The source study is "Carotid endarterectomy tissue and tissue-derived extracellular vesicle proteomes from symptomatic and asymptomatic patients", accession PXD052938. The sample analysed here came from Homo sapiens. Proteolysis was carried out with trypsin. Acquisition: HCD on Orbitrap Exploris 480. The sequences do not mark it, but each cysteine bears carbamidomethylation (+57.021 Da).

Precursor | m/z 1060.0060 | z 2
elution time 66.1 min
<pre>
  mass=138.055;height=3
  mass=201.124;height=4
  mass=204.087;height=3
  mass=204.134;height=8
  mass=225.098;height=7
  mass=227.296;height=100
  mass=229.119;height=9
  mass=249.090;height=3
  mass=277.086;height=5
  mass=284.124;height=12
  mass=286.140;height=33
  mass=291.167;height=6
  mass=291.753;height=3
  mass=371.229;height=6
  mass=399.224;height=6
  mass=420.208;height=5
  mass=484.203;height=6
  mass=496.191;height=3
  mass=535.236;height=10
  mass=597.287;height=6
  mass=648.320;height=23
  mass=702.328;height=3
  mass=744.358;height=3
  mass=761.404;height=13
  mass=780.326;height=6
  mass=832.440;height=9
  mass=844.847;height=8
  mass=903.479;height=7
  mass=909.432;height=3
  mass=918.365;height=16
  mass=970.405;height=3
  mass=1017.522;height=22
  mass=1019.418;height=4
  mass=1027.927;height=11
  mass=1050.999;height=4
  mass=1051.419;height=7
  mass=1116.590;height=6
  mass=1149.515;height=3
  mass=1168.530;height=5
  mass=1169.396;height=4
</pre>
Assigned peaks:
204.134 y2 +GK
291.167 y3 +S
420.208 y4 +E
535.236 y5 +D
648.320 y6 +L
761.404 y7 +I
832.440 y8 +A
903.479 y9 +A
1017.522 y10 +N
1116.590 y11 +V
229.119 b2 +DL
286.140 b3 +G
399.224 b4 +L
702.328 b7 +SES
597.287 b6-H2O
201.124 a2
371.229 a4
1050.999 parent-H2O(2+)
Assignment: DLGLSESGEDVNAAILDESGK (0.99)
Matched intensity: 45% | Cleavages seen: 14 of 20 | Neutral mass: 2117.997 Da | Order not fixed by the main ion series: D1-L2, S5-S7, G8-D10, G20-K21